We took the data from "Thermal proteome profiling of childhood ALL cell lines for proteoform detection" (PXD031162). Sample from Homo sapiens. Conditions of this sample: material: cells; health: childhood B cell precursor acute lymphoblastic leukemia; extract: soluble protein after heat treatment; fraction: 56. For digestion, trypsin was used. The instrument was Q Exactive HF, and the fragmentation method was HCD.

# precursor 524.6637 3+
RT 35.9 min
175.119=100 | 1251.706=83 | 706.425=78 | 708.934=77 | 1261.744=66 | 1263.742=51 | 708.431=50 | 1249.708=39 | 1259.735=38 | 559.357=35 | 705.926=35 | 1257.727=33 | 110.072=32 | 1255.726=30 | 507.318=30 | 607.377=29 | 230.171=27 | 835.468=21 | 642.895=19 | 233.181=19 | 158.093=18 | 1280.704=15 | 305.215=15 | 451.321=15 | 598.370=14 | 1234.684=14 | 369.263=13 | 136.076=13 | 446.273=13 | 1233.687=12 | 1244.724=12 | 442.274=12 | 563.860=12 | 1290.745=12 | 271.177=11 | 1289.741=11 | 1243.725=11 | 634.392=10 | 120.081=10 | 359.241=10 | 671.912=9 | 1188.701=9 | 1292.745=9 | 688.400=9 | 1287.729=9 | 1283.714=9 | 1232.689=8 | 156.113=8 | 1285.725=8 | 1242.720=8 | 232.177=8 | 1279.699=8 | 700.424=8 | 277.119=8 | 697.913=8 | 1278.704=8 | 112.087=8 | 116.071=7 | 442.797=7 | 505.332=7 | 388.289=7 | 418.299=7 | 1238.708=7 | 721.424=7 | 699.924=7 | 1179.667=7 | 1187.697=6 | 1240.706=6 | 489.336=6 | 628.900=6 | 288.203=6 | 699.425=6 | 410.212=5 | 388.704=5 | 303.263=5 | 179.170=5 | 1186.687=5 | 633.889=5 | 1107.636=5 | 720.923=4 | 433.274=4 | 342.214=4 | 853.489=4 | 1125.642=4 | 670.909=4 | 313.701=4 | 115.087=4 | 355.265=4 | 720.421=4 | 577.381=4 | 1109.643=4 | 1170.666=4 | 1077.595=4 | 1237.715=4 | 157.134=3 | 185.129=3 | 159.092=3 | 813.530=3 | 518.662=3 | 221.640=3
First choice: (+304.21)-K(+304.21)FEISAIR
Reliability: high
Modified residues: a TMTpro tag on the N-terminus and a TMTpro tag on K1 | Molecular formula: C60[13C]14H124N14[15N]4O18 | Calculated mass: 1570.9692 Da | Mass error: +0.0 ppm | Share of listed intensity explained: 26% | Bonds covered: 7 of 7 | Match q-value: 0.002 | Protein's organism: Homo sapiens | Peptide ends: one end was not made by the enzyme
Marked peaks: R-17 immonium at 112.087; F immonium at 120.081; y1-17 at 158.093; y1 at 175.119; y2-17 at 271.177; y2 at 288.203; cleaved tag at 305.215; y3-17 at 342.214; y3 at 359.241; b1^2+ at 369.263; b2^2+ at 442.797; y4 at 446.273; b3^2+ at 507.318; prec-18^3+ at 518.662; y5 at 559.357; b4^2+ at 563.860; b5-18^2+ at 598.370; b5^2+ at 607.377; b6-18^2+ at 633.889; b6^2+ at 642.895; y6 at 688.400; y7 at 835.468